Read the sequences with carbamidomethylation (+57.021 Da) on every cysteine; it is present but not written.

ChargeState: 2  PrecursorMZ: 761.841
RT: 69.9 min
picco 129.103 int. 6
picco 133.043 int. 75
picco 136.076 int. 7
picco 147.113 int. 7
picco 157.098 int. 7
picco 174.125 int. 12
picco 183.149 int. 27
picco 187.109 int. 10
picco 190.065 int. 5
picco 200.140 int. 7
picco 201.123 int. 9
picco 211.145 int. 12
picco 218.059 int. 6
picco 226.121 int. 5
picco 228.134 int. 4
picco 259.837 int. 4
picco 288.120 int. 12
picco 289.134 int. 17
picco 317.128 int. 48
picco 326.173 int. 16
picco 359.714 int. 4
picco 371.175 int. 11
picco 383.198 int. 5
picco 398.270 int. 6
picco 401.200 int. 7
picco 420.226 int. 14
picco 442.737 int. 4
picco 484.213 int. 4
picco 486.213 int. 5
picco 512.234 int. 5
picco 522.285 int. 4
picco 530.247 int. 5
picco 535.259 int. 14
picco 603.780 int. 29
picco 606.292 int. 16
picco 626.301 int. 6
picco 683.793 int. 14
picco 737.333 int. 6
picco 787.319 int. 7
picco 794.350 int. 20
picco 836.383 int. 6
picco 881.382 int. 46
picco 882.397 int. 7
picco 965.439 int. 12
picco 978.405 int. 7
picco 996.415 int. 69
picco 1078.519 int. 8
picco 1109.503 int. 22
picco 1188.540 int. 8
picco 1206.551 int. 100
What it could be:
#1 VGCPIDSGMADCLK [0.99]
PTMs: only the fixed ones; Molecular formula: C61H103N17O22S3; Calculated mass: 1521.6626 Da; Share of listed intensity explained: 78%; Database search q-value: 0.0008; Protein match: Carboxylic ester hydrolase (cel.1, Q7SXC0); Species: Danio rerio; Neutral mass: 1521.667 Da
Peak labels:
147.11  y1 +K
420.23  y3 +CL
535.26  y4 +D
606.29  y5 +A
737.33  y6 +M
794.35  y7 +G
881.38  y8 +S
996.42  y9 +D
1109.50  y10 +I
1206.55  y11 +P
603.78  y11^2
683.79  y12^2 +C
157.10  b2 +VG
317.13  b3 +C
978.41  y9-H2O
1188.54  y11-H2O
129.10  a2
289.13  a3
183.15  PI-CO internal
190.07  GC-CO internal
211.15  PI internal
218.06  GC internal
326.17  PID internal
371.18  CPI internal
133.04  C(cam) immonium

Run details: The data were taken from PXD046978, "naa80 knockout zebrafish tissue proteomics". The sample originates from Danio rerio. Zebrafish carrying CRISPR knockout alleles of naa80, the actin N-terminal acetyltransferase, were used to test whether Naa80 acetylates actins in vivo. Skeletal muscle, heart and gut from wild-type, heterozygous and homozygous (two allele) adult fish were analysed by shotgun proteomics to read actin N-terminal acetylation status. The sample: material: gut; genotype: wild type. Cleavage enzyme: trypsin. Run on Orbitrap Exploris 480, fragmented with HCD.